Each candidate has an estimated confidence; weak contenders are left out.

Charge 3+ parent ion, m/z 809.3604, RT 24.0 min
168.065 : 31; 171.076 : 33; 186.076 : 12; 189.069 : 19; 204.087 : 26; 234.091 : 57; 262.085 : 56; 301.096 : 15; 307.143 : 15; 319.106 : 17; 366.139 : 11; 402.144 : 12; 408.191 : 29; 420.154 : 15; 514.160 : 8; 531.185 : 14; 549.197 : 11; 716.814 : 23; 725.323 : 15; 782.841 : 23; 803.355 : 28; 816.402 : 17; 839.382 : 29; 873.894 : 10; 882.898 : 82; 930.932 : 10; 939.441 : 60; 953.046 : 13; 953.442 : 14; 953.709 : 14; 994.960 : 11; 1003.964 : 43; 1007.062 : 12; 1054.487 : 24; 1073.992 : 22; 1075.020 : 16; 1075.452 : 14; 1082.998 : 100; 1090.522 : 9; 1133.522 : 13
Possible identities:
1. C(cam)TGTELSLDQC(cam)AHHGTHITC(cam)K (near certain)
Modified residues: carbamidomethylation on C1, carbamidomethylation on C11 and carbamidomethylation on C20
Calculated mass: 2425.0573 Da
Matched intensity: 77%
Bonds covered: 13 of 20
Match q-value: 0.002
Order not shown by the fragments: Q10-A12, G15-I18, C20-K21
Identified fragments:
mz,ion
1083.00,y19^2
882.90,y15^2
939.44,y16^2
234.09,a2
262.09,b2
1003.96,y17^2
839.38,y14^2
408.19,y3
803.36,prec-18^3
1054.49,y18^2
782.84,y13^2
716.81,y12-17^2
1073.99,y19-18^2
816.40,y7
319.11,b3
420.15,b4
301.10,b3-18
725.32,y12^2
307.14,y2
531.19,b5-18
1133.52,y20^2
402.14,b4-18
549.20,b5
994.96,y17-18^2
873.89,y15-18^2
930.93,y16-17^2
1090.52,y9

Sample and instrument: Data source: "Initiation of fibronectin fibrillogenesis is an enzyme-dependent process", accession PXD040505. Species: Homo sapiens. The sample was digested using trypsin. MS/MS fragmentation: HCD.